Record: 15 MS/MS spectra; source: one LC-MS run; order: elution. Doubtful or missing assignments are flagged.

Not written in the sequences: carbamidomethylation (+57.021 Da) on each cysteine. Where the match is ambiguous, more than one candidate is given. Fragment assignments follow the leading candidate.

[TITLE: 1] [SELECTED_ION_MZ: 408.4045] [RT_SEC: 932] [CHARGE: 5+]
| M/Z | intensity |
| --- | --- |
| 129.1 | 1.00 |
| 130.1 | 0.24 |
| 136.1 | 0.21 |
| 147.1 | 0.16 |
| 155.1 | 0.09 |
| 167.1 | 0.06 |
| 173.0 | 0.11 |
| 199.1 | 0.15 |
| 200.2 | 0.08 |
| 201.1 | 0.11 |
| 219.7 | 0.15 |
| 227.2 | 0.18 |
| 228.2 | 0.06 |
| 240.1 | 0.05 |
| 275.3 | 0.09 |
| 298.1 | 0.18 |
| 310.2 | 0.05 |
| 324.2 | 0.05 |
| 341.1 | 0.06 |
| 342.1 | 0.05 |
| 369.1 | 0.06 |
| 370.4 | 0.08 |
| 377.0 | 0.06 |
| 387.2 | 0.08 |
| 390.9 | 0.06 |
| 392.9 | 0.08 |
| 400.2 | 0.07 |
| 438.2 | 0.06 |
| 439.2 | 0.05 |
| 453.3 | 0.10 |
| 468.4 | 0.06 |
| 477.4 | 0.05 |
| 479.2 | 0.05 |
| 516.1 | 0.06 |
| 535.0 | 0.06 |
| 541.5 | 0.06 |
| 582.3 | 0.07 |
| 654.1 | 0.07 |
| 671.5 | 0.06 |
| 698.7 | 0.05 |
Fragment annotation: no ion series assigned
Top hit: no peptide assigned

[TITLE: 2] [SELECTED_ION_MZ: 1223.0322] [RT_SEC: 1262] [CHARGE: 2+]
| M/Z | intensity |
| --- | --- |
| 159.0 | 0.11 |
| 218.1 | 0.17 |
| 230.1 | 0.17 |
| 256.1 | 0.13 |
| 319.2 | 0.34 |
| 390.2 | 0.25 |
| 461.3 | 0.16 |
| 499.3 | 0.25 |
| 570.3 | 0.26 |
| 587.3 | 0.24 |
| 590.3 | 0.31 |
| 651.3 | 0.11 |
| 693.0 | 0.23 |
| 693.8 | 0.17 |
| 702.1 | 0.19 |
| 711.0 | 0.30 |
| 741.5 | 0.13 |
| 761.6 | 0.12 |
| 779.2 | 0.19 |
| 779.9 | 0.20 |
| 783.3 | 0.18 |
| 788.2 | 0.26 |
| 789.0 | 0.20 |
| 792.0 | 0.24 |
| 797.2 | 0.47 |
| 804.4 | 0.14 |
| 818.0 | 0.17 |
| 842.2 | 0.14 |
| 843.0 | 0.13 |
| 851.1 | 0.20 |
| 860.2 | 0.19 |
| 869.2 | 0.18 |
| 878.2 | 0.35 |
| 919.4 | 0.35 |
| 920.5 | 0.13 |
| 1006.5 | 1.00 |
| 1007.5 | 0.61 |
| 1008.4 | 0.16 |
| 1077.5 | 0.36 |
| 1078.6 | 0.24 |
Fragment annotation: no ion series assigned
Top hit: none found

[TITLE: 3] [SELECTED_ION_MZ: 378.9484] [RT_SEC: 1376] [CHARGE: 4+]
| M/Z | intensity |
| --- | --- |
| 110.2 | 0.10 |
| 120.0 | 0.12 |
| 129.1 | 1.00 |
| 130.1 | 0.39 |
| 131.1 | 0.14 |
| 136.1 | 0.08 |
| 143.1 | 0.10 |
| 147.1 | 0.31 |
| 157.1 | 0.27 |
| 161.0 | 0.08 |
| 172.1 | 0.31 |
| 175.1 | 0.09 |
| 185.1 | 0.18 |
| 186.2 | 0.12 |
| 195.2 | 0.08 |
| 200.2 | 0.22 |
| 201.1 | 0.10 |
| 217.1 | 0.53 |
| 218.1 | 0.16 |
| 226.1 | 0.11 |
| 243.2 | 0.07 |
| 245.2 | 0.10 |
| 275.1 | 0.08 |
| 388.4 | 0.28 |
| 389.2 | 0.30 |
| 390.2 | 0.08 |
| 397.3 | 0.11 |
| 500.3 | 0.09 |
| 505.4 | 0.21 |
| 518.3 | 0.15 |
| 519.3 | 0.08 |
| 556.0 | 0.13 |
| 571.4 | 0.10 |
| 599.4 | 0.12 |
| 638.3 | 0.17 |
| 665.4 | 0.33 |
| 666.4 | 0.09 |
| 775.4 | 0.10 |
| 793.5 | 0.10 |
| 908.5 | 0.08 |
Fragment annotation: 147.1 y1+ +K, 275.1 y2+ +K, 389.2 y4+ +GG, 195.2 y4++, 518.3 y5+ +E, 665.4 y6+ +F, 793.5 y7+ +K, 397.3 y7++, 908.5 y8+ +D, 505.4 y9++ +T, 556.0 y10++ +T, 599.4 y11++ +S, 245.2 b2+ +ML, 129.1 y1-H2O+, 500.3 y5-H2O+, 775.4 y7-H2O+, 388.4 y7-H2O++, 217.1 a2+, 120.0 imm. F, 390.2 y4+ iso1, 666.4 y6+ iso1
Top hit: MLASTTDKFEGGKK
Assignment confidence: 0.99
Modified residues: none
Calculated monoisotopic mass: 1511.7654 Da
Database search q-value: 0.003

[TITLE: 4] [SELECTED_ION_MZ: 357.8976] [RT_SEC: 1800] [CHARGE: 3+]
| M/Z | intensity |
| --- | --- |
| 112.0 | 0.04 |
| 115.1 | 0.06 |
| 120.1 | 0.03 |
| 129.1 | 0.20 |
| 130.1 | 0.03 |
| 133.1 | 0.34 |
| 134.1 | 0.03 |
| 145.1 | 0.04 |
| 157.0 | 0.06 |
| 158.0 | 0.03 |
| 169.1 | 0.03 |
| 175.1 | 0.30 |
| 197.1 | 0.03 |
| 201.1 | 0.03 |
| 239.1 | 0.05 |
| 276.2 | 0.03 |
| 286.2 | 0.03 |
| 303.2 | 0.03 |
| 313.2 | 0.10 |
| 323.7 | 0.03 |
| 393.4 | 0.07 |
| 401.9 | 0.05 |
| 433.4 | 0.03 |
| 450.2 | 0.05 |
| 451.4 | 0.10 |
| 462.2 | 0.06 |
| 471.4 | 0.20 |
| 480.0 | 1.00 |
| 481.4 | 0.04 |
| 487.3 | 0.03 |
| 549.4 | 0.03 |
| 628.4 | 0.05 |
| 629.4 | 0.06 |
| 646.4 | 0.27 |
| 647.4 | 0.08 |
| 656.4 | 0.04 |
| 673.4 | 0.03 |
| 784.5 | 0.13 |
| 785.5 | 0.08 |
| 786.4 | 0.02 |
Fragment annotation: 175.1 y1+ +R, 303.2 y2+ +K, 450.2 y3+ +F, 549.4 y4+ +V, 646.4 y5+ +P, 323.7 y5++, 401.9 y6++ +R, 451.4 y7++ +V, 480.0 y8++ +G, 286.2 y2-NH3+, 120.1 imm. F, 647.4 y5+ iso1
Top hit: LGVRPVFKR
Assignment confidence: 0.99
Modified residues: none
Calculated monoisotopic mass: 1070.6713 Da
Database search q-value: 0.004

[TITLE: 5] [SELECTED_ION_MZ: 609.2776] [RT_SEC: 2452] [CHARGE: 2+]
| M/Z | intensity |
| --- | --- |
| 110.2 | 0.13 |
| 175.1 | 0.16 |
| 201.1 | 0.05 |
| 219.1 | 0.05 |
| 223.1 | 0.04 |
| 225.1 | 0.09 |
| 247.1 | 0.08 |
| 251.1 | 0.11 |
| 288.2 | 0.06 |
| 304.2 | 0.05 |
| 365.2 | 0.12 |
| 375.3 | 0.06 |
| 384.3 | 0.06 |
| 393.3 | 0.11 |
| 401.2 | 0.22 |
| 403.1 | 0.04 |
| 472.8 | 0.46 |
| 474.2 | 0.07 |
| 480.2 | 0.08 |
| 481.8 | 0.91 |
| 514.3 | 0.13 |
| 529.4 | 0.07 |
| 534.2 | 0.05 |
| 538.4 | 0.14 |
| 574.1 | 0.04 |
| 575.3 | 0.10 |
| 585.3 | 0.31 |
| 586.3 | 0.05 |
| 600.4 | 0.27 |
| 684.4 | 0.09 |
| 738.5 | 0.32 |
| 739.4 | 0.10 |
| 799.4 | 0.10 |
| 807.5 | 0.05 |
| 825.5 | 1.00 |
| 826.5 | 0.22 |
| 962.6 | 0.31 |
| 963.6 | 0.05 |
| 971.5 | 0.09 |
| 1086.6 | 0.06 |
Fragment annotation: no ion series assigned
Top hit: no reliable match

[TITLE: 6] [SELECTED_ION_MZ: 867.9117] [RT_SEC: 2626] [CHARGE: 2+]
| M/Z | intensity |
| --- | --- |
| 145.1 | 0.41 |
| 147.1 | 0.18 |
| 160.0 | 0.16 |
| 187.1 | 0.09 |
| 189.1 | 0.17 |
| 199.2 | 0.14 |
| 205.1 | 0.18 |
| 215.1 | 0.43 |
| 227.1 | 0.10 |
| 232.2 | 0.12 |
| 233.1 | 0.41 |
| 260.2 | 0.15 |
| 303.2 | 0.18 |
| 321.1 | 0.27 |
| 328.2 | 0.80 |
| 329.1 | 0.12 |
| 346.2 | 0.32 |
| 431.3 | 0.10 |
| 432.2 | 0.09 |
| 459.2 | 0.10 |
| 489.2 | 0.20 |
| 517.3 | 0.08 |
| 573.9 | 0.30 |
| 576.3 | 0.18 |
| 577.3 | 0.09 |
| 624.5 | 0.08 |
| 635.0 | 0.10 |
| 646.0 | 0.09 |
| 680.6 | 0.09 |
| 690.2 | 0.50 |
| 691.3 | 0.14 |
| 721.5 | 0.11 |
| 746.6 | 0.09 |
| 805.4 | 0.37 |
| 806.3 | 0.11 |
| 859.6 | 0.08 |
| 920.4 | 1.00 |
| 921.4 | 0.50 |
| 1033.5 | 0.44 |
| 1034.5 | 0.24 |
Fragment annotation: 147.1 y1+ +K, 576.3 y5+, 805.4 y7+ +KT, 920.4 y8+ +D, 1033.5 y9+ +I, 517.3 y9++, 303.2 b2+ +(+42.01)-M(+15.99)I, 432.2 b3+ +E, 746.6 b12++, 227.1 y2-NH3+, 577.3 y5+ iso1, 806.3 y7+ iso1, 921.4 y8+ iso1, 1034.5 y9+ iso1
Top hit: (+42.01)-M(+15.99)IERNIDKTCGDPK
Assignment confidence: 0.75

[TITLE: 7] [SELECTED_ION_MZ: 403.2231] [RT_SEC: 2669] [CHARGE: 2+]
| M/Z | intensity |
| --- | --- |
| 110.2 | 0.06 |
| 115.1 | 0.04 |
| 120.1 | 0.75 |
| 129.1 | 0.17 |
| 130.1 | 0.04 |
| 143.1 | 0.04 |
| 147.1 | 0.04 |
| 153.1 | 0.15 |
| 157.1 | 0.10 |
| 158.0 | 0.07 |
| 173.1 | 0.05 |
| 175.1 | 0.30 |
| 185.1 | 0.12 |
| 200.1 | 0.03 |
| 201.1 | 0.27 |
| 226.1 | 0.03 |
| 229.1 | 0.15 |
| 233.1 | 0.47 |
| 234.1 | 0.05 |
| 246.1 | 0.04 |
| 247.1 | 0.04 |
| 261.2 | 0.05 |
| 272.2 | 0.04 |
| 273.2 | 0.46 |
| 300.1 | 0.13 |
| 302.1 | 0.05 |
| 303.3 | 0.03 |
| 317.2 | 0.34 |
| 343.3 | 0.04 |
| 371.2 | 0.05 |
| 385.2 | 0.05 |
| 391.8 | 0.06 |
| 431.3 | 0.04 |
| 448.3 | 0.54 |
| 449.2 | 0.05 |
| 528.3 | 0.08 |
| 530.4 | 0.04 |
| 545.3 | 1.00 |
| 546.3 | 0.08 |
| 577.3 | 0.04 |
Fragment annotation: 175.1 y1+ +R, 246.1 y2+ +A, 317.2 y3+ +A, 448.3 y4+ +M, 545.3 y5+ +P, 273.2 y5++, 261.2 b2+ +FL, 157.1 y1-H2O+, 229.1 y2-NH3+, 300.1 y3-NH3+, 431.3 y4-NH3+, 528.3 y5-NH3+, 233.1 a2+, 449.2 y4+ iso1, 546.3 y5+ iso1
Top hit: FLPMAAR
Assignment confidence: 0.90
Modified residues: none
Calculated monoisotopic mass: 804.4316 Da
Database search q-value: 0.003

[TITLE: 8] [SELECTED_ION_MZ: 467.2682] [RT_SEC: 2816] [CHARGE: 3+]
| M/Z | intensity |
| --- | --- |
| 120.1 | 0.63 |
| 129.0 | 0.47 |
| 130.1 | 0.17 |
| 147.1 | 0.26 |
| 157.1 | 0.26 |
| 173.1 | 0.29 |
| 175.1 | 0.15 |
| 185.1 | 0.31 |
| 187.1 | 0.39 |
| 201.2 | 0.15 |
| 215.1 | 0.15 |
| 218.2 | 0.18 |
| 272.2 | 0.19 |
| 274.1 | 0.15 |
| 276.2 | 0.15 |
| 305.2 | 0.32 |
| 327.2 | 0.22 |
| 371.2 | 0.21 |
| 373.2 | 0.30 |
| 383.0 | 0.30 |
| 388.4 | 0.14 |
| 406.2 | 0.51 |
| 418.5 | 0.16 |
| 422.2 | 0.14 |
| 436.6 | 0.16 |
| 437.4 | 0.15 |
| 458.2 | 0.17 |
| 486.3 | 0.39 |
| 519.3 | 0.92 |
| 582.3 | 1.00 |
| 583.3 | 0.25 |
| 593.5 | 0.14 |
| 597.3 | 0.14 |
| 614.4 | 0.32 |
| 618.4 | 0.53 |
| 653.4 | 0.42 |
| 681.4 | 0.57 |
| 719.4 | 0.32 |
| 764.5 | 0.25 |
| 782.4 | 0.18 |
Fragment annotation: no ion series assigned
Top hit: unidentified

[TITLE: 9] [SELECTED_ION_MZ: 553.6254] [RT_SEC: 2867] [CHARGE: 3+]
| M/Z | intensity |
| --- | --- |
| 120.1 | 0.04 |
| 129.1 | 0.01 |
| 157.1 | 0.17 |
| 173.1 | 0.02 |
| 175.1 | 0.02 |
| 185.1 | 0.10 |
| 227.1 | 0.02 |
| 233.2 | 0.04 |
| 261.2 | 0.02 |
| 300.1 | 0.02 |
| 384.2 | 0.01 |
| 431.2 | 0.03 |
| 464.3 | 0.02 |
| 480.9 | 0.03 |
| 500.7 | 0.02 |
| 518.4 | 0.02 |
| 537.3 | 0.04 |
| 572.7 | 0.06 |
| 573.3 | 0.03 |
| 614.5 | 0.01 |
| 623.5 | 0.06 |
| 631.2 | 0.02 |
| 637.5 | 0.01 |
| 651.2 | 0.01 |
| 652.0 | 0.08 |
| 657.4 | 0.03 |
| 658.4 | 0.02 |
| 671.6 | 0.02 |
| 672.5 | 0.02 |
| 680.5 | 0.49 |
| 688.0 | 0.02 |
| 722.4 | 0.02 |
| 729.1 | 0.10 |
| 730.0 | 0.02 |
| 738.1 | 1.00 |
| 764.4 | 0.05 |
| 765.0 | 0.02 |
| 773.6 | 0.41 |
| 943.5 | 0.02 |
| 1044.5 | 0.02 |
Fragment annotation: 175.1 y1+ +R, 431.2 y4+ +ANA, 657.4 y6+ +PE, 480.9 y8++ +FR, 537.3 y9++ +L, 572.7 y10++ +A, 623.5 y11++ +T, 652.0 y12++ +G, 680.5 y13++ +G, 738.1 y14++ +D, 773.6 y15++ +A, 185.1 b2+ +LA, 729.1 y14-H2O++, 764.4 y15-H2O++, 157.1 a2+ or y1-H2O+, 120.1 imm. F
Top hit: LADGGTALFRPEANAR
Assignment confidence: 0.99
Modified residues: none
Calculated monoisotopic mass: 1657.8536 Da
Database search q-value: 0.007

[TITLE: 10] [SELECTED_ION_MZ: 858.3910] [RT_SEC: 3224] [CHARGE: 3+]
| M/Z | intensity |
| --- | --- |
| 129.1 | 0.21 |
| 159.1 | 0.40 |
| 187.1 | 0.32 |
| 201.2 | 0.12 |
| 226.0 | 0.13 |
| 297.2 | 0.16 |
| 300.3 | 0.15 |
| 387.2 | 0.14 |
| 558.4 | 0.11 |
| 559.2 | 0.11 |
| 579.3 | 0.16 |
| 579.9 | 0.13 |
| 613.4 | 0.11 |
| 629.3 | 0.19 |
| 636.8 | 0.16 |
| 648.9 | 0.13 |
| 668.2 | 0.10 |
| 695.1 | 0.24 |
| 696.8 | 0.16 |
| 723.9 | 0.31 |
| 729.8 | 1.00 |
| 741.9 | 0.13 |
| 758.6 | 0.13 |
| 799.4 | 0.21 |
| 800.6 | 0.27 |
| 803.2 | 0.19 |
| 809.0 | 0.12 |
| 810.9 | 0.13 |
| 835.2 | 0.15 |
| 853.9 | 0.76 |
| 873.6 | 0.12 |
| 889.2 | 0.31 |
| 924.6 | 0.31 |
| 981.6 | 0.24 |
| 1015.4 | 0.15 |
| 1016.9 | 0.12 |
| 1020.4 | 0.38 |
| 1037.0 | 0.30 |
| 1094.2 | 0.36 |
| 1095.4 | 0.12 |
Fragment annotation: no ion series assigned
Top hit: not identified

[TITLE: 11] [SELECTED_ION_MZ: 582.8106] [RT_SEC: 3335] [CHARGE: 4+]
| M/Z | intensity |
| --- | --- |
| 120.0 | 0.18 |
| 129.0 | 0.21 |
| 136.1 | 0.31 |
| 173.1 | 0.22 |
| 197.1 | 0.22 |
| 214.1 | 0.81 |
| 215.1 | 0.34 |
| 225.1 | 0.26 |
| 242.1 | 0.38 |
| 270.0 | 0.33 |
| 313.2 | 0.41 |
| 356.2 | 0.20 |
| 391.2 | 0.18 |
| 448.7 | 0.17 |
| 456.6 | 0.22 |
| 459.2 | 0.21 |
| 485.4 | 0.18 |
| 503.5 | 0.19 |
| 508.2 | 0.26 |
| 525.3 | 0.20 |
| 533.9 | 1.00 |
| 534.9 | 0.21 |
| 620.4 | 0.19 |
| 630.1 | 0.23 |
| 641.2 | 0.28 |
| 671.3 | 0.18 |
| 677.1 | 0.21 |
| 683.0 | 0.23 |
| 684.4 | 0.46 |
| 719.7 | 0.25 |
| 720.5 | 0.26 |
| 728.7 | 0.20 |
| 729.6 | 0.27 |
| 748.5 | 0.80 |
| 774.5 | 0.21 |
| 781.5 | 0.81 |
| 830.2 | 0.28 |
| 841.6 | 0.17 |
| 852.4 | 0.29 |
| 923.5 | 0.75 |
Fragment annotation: 841.6 y7+, 485.4 y8++ +K, 533.9 y9++ +P, 684.4 y12++ +SDV, 719.7 y13++ +A, 748.5 y14++ +G, 830.2 y15++ +Y, 677.1 y19+++, 129.0 y1-H2O+, 225.1 b2-H2O+, 641.2 y11++ or y5+, 671.3 b14-H2O++ or y19-H2O+++, 136.1 imm. Y
Top hit: ELGPDGTYGASDVPKLSPQIRK
Assignment confidence: 0.90
Modified residues: none
Calculated monoisotopic mass: 2327.2121 Da
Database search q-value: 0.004

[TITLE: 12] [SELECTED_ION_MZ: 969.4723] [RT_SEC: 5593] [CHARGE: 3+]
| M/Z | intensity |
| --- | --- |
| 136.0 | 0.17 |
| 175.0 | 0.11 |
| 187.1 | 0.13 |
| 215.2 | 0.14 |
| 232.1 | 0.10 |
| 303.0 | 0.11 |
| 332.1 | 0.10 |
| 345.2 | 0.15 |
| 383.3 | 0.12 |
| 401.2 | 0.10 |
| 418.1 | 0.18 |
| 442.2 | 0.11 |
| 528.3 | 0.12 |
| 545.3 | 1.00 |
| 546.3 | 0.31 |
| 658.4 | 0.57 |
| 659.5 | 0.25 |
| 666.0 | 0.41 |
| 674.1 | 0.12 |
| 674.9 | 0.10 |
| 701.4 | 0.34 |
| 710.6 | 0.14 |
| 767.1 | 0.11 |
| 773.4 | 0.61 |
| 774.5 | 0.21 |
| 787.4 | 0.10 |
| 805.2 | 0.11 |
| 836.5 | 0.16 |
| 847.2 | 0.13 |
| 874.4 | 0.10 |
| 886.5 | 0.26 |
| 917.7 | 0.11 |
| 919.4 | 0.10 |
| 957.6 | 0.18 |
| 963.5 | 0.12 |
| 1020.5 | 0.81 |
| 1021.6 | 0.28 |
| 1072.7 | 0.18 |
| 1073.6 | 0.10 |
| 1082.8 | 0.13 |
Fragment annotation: 175.0 y1+ +R, 545.3 y5+, 658.4 y6+ +L, 773.4 y7+ +D, 886.5 y8+ +I, 957.6 y9+ +A, 1072.7 y10+ +D, 187.1 b2+ +AD, 710.6 b14++, 767.1 b15++ +L, 847.2 b16++ +C, 528.3 y5-NH3+, 701.4 b14-H2O++, 963.5 p-H2O+++, 136.0 imm. Y, 546.3 y5+ iso1, 659.5 y6+ iso1, 774.5 y7+ iso1, 1073.6 y10+ iso1
Top hit: ADFVAGHSLGEYTALCAADAIDLPTTAR
Assignment confidence: 0.90
Modified residues: only the fixed ones
Calculated monoisotopic mass: 2905.3916 Da
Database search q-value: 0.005

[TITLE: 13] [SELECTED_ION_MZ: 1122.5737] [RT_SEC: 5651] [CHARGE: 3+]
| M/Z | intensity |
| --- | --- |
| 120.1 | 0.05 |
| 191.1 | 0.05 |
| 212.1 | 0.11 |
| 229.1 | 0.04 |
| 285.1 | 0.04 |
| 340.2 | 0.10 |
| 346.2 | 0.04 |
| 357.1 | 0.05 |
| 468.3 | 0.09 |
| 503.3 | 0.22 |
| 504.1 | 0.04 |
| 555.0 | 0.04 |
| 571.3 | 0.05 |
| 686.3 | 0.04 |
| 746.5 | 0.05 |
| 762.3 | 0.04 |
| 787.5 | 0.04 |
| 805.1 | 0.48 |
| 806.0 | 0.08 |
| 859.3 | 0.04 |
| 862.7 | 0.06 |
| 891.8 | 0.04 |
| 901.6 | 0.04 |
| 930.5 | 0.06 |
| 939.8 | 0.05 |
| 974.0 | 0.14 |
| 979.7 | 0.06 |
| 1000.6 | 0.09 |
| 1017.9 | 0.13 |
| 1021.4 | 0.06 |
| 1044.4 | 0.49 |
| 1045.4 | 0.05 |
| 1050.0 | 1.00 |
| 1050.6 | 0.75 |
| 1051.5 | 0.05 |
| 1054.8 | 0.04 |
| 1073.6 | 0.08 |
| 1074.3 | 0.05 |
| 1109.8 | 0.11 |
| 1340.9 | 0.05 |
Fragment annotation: 503.3 y5+, 805.1 y14++, 1000.6 y17++ +YID, 1044.4 y18++ +S, 1109.8 y19++ +M, 1340.9 y23++, 979.7 y25+++ +QQ, 1017.9 y26+++ +N, 1050.0 y27+++ +P, 1073.6 y28+++ +A, 686.3 b6+, 1021.4 b17++, 191.1 a2+, 504.1 y5+ iso1
Top hit: FAPNQQSIVYMSYIDKRPAIYVYDIGTGR
Assignment confidence: 0.85
Modified residues: none
Calculated monoisotopic mass: 3364.6914 Da
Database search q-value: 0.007

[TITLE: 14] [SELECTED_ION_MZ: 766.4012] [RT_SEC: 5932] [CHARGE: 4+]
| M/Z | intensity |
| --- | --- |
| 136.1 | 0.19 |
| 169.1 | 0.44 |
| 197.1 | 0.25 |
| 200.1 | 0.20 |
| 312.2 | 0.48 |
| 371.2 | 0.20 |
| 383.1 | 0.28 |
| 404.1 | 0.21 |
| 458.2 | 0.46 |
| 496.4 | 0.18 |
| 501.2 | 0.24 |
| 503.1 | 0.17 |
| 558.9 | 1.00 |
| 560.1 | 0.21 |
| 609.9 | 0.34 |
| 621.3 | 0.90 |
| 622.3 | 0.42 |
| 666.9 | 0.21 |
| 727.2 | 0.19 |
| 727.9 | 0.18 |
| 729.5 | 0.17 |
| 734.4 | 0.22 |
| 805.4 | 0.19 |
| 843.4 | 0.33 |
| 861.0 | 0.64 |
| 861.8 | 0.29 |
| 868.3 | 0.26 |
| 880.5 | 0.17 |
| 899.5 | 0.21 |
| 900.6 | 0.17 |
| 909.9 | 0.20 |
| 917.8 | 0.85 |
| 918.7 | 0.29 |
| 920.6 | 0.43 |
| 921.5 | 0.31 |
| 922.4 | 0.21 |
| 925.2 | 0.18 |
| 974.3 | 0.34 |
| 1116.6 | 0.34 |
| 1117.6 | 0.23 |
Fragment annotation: no ion series assigned
Top hit: unidentified

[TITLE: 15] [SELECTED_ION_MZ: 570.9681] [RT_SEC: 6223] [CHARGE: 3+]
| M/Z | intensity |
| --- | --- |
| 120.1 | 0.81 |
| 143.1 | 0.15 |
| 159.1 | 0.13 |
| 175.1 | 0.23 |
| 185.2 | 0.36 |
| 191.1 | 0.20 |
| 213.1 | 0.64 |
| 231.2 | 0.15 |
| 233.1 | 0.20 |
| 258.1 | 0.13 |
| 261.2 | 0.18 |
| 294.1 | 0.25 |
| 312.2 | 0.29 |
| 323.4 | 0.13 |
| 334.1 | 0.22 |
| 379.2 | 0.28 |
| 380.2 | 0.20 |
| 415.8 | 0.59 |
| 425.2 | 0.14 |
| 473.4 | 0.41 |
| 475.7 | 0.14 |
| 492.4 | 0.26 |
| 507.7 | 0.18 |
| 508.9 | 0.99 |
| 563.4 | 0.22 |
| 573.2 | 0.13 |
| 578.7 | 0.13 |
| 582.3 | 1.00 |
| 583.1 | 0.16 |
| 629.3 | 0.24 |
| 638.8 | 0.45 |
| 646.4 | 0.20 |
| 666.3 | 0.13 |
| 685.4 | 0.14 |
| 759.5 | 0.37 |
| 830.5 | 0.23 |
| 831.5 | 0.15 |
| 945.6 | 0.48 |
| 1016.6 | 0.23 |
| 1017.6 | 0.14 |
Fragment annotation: no ion series assigned
Top hit: unknown

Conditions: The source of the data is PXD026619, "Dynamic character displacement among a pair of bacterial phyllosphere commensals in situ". Species listed for the study: Rhizobium sp. Leaf68 and Sphingomonas sp. Leaf257. The proteins had been digested by trypsin. Instrument = Orbitrap Fusion; fragmentation = HCD. Low-resolution MS/MS; allow 0.5 m/z on fragment masses.